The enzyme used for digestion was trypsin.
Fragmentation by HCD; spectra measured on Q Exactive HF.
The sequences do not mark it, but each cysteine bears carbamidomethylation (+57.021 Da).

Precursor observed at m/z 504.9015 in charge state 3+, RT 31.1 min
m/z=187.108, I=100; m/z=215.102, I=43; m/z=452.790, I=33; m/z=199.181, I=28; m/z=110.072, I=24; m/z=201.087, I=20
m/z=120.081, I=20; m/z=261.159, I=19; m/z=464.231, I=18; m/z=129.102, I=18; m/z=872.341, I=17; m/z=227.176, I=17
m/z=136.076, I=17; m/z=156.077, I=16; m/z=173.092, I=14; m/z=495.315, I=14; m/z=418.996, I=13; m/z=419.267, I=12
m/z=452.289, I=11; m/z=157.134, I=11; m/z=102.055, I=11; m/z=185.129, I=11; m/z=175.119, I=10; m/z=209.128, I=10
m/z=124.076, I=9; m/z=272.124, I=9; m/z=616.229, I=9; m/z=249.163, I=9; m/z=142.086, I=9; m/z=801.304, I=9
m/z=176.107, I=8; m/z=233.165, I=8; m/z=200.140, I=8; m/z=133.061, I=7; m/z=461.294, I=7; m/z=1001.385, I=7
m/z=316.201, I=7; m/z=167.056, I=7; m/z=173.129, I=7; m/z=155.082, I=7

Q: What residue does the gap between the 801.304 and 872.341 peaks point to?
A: Observed 71.037, residue mass 71.037, matched to alanine (A).

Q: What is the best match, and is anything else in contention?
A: DVLLAEAANCHYH
Conf.: almost certain, 99%

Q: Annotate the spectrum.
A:
m/z 102.055: imm(E)
m/z 110.072: imm(H)
m/z 136.076: imm(Y)
m/z 156.077: y1
m/z 187.108: a2
m/z 215.102: b2
m/z 272.124: int(AEA)
m/z 616.229: y4
m/z 801.304: y6
m/z 872.341: y7
m/z 1001.385: y8

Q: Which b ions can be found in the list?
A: b2.

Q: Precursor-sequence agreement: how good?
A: The m/z calculates to 504.9015, so the error is 0.0 ppm.

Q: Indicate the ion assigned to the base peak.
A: It is a2 at m/z 187.108: the first 2 residues (DV), charge 1+, minus CO.

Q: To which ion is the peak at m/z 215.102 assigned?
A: m/z 215.102 represents b2, namely the first 2 residues (DV), charge 1+.